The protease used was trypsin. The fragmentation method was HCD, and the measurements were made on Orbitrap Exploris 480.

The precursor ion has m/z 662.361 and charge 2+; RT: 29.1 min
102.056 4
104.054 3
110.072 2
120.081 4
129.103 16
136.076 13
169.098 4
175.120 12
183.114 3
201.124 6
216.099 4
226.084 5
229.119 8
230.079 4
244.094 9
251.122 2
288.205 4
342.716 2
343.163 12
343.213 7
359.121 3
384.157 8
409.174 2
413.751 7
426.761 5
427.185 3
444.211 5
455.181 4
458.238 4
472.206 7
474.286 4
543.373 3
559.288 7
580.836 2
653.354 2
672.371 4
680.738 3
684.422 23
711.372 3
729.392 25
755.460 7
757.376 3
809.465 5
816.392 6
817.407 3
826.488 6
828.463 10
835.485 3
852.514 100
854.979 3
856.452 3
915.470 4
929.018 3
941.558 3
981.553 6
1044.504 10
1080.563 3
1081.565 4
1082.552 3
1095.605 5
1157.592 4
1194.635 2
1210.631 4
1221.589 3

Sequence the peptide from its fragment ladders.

The 2+ precursor at m/z 662.361 corresponds to a neutral mass of 1322.707 Da.

For the y series, read from the C-terminus and start from water plus a proton (19.018):
y1 175.120: +156.102 = R
y2 288.205: +113.085 = L/I
y3 474.286: +186.081 = W
y5 684.422: +210.136 = a gap that could be L/I + P
y6 755.460: +71.038 = A
y7 852.514: +97.054 = P
y8 981.553: +129.039 = E
y9 1095.605: +114.052 = N
y10 1210.631: +115.026 = D
Subtract the last y ion from the whole peptide (MH+): 113.08 = L/I

b series from the N-terminal end, starting value H+ (1.007):
b2 229.119: +228.112 = a gap that could be D + L/I, or E + V, or M + P
b3 343.163: +114.044 = N
b4 472.206: +129.043 = E

So far the sequence reads LDNEPA[210.136 Da]WLR, with masses in place of the unread parts. Leu and Ile weigh the same, so both are written L.

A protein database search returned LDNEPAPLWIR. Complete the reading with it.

PL weighs 210.137, for the gap of 210.136.
Calculated mass 1322.698 Da; observed 1322.707 Da.

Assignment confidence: 99%
Assigned peaks:
852.514: y7+
684.422: y5+
343.163: b3+
175.120: y1+
244.094: int NE
229.119: b2+
472.206: b4+
755.460: y6+
981.553: y8+
201.124: a2+
226.084: int NE-H2O
444.211: a4+
1095.605: y9+
426.761: y7++
216.099: int NE-CO
288.205: y2+
102.056: E immonium
1210.631: y10+
474.286: y3+
230.079: int DN
455.181: b4-NH3+
169.098: int PA
359.121: int DNE
835.485: y7-NH3+
342.716: y5++
653.354: p-H2O++